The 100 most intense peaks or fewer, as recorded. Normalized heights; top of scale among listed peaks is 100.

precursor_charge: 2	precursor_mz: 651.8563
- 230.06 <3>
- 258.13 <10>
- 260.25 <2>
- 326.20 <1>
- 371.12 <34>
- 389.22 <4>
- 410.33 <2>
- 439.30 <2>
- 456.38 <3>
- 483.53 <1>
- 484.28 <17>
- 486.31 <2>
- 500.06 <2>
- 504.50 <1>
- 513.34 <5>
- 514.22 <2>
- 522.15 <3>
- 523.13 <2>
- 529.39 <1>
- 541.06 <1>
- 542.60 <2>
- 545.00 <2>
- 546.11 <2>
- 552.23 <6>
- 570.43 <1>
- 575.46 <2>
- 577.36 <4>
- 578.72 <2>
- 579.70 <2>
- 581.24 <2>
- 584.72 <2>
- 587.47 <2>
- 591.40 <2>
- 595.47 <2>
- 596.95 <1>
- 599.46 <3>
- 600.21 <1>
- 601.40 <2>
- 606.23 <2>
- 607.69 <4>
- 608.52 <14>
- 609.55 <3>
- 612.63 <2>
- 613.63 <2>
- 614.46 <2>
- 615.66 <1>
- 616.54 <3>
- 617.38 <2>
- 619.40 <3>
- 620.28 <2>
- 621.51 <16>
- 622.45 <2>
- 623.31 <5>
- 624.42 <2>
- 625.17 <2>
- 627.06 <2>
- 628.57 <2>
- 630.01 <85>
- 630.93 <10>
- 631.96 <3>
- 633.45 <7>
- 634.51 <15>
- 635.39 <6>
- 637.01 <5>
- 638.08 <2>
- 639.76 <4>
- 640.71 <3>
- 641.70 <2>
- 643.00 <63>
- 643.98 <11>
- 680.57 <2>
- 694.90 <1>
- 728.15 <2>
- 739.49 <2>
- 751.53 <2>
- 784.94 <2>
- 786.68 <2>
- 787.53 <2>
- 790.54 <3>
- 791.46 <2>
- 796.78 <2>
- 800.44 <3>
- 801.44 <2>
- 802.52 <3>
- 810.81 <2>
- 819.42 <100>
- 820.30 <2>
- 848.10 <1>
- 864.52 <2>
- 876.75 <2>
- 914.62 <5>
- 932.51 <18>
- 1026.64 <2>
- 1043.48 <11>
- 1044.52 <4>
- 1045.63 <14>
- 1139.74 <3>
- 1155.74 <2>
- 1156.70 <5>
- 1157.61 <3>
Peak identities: y3 (389.22), y4 (552.23), y5 (623.31), y7 (819.42), y8 (932.51), y9 (1045.63), b2 (258.13), b3 (371.12), b4 (484.28), b5 (581.24), b7 (751.53), a2 (230.06), precursor-H2O^2+ (643.00), y5 iso1 (624.42), y7 iso1 (820.30)
Peptide call: [+57.0215]-AELLPVAYNQK (confidence 70%); else anything else (confidence 30%)

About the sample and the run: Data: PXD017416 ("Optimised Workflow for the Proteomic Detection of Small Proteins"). Sample: Bacillus subtilis subsp. subtilis str. 168. Recorded for this sample: strain: 168 trp+; material: cells; extract: Lys-C digest; method: LTQ Orbitrap Elite, CID. Ions fragmented via CID. MS2 resolution: low (0.5 m/z tolerance).